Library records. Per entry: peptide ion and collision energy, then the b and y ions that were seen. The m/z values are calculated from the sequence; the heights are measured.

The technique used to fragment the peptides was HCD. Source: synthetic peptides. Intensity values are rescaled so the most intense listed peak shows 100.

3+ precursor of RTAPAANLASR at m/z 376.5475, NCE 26
m=175.119;h=16 = y1
m=213.627;h=8 = b4^2
m=223.640;h=3 = y4^2
m=249.145;h=3 = b5^2
m=258.156;h=2 = b2
m=262.151;h=30 = y2
m=280.661;h=2 = y5^2
m=284.664;h=9 = b6^2
m=329.193;h=67 = b3
m=333.188;h=81 = y3
m=341.685;h=3 = b7^2
m=398.227;h=2 = b8^2
m=426.246;h=1 = b4
m=446.272;h=38 = y4
m=497.283;h=100 = b5
m=560.315;h=43 = y5
m=568.320;h=47 = b6
m=631.352;h=14 = y6
m=682.363;h=62 = b7
m=702.389;h=4 = y7

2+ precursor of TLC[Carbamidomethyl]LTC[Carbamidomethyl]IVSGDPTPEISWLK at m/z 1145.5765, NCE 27
m=215.139;h=6 = b2
m=260.197;h=8 = y2
m=375.170;h=38 = b3
m=446.276;h=10 = y3
m=488.254;h=12 = b4
m=533.308;h=30 = y4
m=589.301;h=9 = b5
m=646.392;h=9 = y5
m=749.332;h=15 = b6
m=771.414;h=8 = y14^2
m=862.416;h=19 = b7
m=872.488;h=37 = y7
m=961.485;h=17 = b8
m=1070.588;h=95 = y9
m=1185.615;h=11 = y10
m=1220.565;h=8 = b11
m=1242.636;h=46 = y11
m=1329.668;h=100 = y12
m=1428.737;h=58 = y13
m=1541.821;h=15 = y14
m=1701.852;h=19 = y15
m=1802.899;h=8 = y16

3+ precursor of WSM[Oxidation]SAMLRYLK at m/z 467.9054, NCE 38
m=147.113;h=64 = y1
m=260.197;h=14 = y2
m=274.119;h=4 = b2
m=412.247;h=13 = y6^2
m=423.260;h=18 = y3
m=447.765;h=13 = y7^2
m=491.281;h=22 = y8^2
m=579.361;h=28 = y4
m=692.445;h=54 = y5
m=823.486;h=66 = y6
m=894.523;h=51 = y7
m=981.555;h=100 = y8

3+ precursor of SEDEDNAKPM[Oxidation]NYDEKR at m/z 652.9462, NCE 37
m=175.119;h=32 = y1
m=217.082;h=100 = b2
m=303.214;h=42 = y2
m=332.109;h=31 = b3
m=355.677;h=2 = y5^2
m=412.698;h=1 = y6^2
m=432.257;h=34 = y3
m=461.151;h=2 = b4
m=486.216;h=3 = y7^2
m=534.743;h=39 = y8^2
m=547.283;h=18 = y4
m=576.178;h=1 = b5
m=598.790;h=18 = y9^2
m=634.309;h=7 = y10^2
m=691.330;h=11 = y11^2
m=710.347;h=13 = y5
m=748.844;h=10 = y12^2
m=761.258;h=2 = b7
m=813.365;h=5 = y13^2
m=824.390;h=21 = y6
m=870.878;h=11 = y14^2
m=935.400;h=1 = y15^2
m=971.425;h=6 = y7
m=1068.478;h=82 = y8
m=1196.573;h=5 = y9